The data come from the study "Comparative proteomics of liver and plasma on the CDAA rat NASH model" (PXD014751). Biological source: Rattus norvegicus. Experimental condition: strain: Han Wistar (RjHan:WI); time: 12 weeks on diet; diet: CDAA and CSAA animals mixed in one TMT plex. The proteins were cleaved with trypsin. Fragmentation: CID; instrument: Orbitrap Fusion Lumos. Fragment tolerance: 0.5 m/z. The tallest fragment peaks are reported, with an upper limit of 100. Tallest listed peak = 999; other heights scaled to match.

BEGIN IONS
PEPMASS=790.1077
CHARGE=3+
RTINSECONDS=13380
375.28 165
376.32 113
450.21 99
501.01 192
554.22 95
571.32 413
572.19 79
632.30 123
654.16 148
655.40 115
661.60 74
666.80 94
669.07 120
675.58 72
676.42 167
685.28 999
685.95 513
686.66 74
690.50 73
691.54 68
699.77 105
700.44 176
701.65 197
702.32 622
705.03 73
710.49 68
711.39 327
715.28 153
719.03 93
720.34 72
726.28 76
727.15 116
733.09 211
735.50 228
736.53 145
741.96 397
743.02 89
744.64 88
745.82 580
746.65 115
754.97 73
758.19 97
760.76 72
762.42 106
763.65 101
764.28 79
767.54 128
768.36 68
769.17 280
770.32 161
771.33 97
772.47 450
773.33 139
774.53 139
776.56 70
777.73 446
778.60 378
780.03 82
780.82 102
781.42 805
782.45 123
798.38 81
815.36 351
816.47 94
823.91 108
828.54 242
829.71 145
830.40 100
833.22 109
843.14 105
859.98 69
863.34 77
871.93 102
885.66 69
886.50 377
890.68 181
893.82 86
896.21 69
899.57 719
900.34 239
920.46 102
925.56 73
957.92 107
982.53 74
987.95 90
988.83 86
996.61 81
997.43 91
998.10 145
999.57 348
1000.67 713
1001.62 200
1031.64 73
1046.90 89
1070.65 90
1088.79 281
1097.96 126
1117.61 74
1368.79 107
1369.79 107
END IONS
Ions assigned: y3 at 375.28; y5 at 571.32; y5 iso1 at 572.19; b11(2+) or y13(2+) at 685.28; y6 at 700.44; b12-18(2+) at 733.09; y14(2+) at 735.50; b12(2+) at 741.96; b13(2+) at 777.73; y7-17 at 798.38; y7 at 815.36; y7 iso1 at 816.47; b5 at 828.54; b5 iso1 at 829.71; y8 at 886.50; b15-18(2+) at 890.68; b6 or b15(2+) at 899.57; y9 at 999.57; b7 at 1000.67; b7 iso1 at 1001.62; y10 at 1070.65; b19-18(2+) at 1088.79; y13 at 1368.79; b11 at 1369.79
Putative peptide: [TMT6plex]-MLQLIATPSNALADEPVSIR - 99%
Modifications: a TMT 6/10/11-plex tag on the N-terminus
Chemical formula: C101[13C]4H179N26[15N]O32S
Monoisotopic mass: 2367.3035 Da
Error: -0.9 ppm
Matched intensity: 39%
Neutral mass: 2367.301 Da
Residues whose order the peaks leave open: M1-I5, P8-N10, P16-V17, S18-R20